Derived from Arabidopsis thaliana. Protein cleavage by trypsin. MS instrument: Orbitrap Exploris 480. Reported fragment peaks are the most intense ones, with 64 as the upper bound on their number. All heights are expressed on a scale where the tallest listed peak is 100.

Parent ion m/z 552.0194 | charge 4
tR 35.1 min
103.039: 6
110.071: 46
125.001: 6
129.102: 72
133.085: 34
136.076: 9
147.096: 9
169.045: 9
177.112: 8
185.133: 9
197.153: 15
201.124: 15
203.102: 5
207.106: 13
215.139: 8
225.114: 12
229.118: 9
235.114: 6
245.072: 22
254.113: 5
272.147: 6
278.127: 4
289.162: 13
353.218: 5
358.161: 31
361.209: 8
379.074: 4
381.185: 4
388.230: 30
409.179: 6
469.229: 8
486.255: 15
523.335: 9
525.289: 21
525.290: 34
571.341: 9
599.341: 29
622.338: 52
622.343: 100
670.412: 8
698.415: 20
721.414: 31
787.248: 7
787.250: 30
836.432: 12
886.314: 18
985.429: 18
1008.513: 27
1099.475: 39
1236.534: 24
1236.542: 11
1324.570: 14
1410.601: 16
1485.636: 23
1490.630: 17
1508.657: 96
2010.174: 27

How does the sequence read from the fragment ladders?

A precursor at m/z 552.0194 with charge 4+ means a neutral mass of 2204.048 Da.

Starting from water plus a proton (19.018), the y series reads from the C-terminus:
y2 289.162: +270.144 = a gap consistent with N + R
y3 388.230: +99.068 = V
y4 525.289: +137.059 = H
y5 622.343: +97.054 = P
y6 721.414: +99.071 = V
y7 836.432: +115.018 = D
y8 985.429: +148.997 = C(+45.99)
y9 1099.475: +114.046 = N
y10 1236.534: +137.059 = H
y12 1410.601: +174.067 = a mass that would fit S + S
What is left from the last y ion to MH+: 794.45 = an unresolved gap

Starting from a proton (1.007), the b series reads from the N-terminus:
b(n) 486.255: +485.248 = an unresolved gap
b(n) 599.341: +113.086 = L/I
b(n) 698.415: +99.074 = V

Across the two ladders, b 698.415 to the complement of y 1410.601: 97.05 = P

The steps fix [gap 485.248]LVP[gap 174.067]HNC[Methylthio]DVPHV[gap 270.144], where a mass stands for residues that they leave open. Read L as L or I.

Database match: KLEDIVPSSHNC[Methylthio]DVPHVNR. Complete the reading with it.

- KLED: calculated 485.249, observed 485.248
- SS: calculated 174.064, observed 174.067
- NR: calculated 270.144, observed 270.144
The peptide's calculated mass is 2204.047 Da.

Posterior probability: 99%
Labelled peaks: y2 = 289.162 | y3 = 388.230 | y4 = 525.289 | y5 = 622.343 | y6 = 721.414 | y6^2 = 361.209 | y7 = 836.432 | y8 = 985.429 | y9 = 1099.475 | y10 = 1236.534 | y12 = 1410.601 | b4 = 486.255 | b5 = 599.341 | b6 = 698.415 | y13-NH3 = 1490.630 | b3-H2O = 353.218 | b3-H2O^2 = 177.112 | b4-NH3 = 469.229 | b4-NH3^2 = 235.114 | a5 = 571.341 | a6 = 670.412 | internal DI-CO = 201.124 | internal DI = 229.118 | internal LED = 358.161 | internal NC[Methylthio]D = 379.074 | internal PSSH = 409.179 | imm(H) = 110.071